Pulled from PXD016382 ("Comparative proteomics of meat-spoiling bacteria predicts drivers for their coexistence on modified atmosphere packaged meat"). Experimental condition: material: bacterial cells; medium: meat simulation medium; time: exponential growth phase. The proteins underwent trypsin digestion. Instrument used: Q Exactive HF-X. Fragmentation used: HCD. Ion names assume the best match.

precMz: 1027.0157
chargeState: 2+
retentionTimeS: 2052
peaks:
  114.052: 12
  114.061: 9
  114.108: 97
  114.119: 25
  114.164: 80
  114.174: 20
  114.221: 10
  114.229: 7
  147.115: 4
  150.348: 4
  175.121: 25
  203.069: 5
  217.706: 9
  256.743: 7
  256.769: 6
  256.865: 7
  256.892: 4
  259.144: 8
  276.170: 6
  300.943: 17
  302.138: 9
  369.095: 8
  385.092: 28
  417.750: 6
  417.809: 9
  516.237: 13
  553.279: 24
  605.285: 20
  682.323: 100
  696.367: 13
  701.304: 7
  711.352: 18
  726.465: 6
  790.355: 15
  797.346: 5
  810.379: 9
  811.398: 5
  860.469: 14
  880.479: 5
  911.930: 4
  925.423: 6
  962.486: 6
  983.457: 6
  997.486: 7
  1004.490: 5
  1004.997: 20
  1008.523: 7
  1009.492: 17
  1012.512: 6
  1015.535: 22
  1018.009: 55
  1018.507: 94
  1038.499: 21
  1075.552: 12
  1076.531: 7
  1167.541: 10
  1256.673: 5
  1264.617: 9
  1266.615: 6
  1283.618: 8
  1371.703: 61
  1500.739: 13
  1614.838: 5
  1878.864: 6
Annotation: 175.121 = y1 +R | 276.170 = y2 +T | 553.279 = y4 +NY | 682.323 = y5 +E | 797.346 = y6 +D | 1038.499 = y8 +LQ | 1167.541 = y9 +E | 1266.615 = y10 +V | 1015.535 = b9 | 1256.673 = b11 +LQ | 1371.703 = b12 +D | 1500.739 = b13 +E | 259.144 = y2-NH3 | 1018.009 = precursor-H2O²⁺ | 1018.507 = precursor-NH3²⁺
Best hit: LTSSQNRVELQDENYTR, probability 99%
Formula: C84H137N27O33
Monoisotopic mass: 2051.9872 Da
Bond coverage: 8 of 16
Neutral mass: 2052.017 Da